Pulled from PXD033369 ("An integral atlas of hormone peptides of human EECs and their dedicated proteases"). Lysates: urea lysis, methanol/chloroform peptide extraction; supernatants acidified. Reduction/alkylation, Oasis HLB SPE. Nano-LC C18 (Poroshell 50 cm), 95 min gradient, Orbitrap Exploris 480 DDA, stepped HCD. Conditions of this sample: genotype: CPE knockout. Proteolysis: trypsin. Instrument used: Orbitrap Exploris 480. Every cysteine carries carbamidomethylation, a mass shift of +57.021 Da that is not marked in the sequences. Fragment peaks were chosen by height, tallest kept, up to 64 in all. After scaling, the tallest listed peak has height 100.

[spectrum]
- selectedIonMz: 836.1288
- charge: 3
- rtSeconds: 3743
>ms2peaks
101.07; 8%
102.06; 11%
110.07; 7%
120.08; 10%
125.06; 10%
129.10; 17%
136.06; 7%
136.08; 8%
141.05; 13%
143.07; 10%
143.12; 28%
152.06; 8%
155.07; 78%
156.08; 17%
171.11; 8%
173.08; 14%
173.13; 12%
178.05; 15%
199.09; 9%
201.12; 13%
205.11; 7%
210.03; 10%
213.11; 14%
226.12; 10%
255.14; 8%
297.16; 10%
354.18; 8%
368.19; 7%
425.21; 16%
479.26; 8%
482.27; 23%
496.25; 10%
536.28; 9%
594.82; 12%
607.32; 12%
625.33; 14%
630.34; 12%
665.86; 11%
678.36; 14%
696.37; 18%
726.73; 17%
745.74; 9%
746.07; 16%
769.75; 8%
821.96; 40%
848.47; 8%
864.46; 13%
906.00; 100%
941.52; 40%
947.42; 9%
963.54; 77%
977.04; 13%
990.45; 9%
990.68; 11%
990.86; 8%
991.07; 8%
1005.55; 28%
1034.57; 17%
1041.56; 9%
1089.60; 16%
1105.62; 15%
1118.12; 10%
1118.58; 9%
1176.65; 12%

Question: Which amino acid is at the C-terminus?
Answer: Histidine, written H.

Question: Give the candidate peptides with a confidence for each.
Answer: SLAGPAGAAPAPGLGAAAAAPGALVRDVH
Est. probability: 98%

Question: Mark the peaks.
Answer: imm H at 110.07, int(GL-CO) at 143.12, y1 at 156.08, int(GL) at 171.11, a2 at 173.13, b2 at 201.12, int(AGP) at 226.12, y2 at 255.14, int(AGPA) at 297.16, int(PAGAA) at 368.19, b6-H2O at 479.26, y9(2+) at 482.27, b7-H2O at 536.28, b8-H2O at 607.32, b8 at 625.33, b9-H2O at 678.36, b9 at 696.37, y26(3+) at 745.74, y26(3+)+i at 746.07, y18(2+) at 821.96, y8-H2O at 848.47, b11 at 864.46, y20(2+) at 906.00, y21(2+) at 941.52, y9 at 963.54, y22(2+) at 977.04, y23(2+) at 1005.55, y10 at 1034.57, y25(2+) at 1089.60, y11 at 1105.62, y26(2+) at 1118.12, y12 at 1176.65